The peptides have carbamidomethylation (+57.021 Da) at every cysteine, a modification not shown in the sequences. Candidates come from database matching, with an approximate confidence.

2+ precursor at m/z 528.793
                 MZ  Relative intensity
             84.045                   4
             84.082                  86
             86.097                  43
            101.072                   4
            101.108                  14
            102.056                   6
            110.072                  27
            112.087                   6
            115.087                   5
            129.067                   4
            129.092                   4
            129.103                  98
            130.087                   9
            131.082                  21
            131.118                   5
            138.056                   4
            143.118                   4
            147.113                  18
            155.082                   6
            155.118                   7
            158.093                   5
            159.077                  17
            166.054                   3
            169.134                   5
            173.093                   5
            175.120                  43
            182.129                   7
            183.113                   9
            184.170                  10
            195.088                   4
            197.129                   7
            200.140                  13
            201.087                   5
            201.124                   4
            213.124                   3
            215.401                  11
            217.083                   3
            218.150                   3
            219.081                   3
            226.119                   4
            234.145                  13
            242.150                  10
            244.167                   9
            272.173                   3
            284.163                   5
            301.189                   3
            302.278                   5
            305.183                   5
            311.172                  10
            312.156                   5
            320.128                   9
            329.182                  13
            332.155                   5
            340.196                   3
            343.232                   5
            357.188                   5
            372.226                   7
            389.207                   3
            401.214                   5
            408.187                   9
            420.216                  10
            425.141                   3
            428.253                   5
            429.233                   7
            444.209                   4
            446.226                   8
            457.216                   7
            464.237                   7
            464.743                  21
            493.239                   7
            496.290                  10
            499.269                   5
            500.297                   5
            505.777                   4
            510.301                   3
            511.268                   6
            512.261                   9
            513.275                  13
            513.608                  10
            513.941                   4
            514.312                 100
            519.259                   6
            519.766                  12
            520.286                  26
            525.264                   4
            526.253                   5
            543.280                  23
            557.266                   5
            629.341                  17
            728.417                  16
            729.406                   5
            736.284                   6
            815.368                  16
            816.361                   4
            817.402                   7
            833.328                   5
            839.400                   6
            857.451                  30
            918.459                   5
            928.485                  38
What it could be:
#1 KAEVDPNKR, 99%
Molecular formula: C44H77N15O15
Calculated mass: 1055.5724 Da
Intensity explained: 45%
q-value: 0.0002
Species: Ectocarpus siliculosus
Ions assigned: 84.045 Imm-E-18 | 84.082 Imm-K-17 | 101.108 a1 | 102.056 Imm-E | 112.087 Imm-R-17 | 158.093 y1-17 | 175.120 y1 | 182.129 b2-18 | 183.113 b2-17 | 200.140 b2 | 301.189 a3 | 311.172 b3-18 | 312.156 b3-17 | 329.182 b3 | 428.253 b4 | 429.233 y7^2+ | 464.743 y8^2+ | 514.312 y4 | 520.286 prec-17^2+ | 525.264 b5-18 | 526.253 b5-17 | 543.280 b5 | 629.341 y5 | 728.417 y6 | 857.451 y7 | 928.485 y8

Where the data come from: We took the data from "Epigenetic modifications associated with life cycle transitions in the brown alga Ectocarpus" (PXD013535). The sample was prepared from Ectocarpus siliculosus. Recorded for this sample: strain: Ec32; material: histones from isolated nuclei; extract: acid-extracted histones, SDS-PAGE gel band, protease digest. Proteins were cut into peptides with trypsin. The measurements used Q Exactive HF-X as the mass spectrometer and HCD for fragmentation.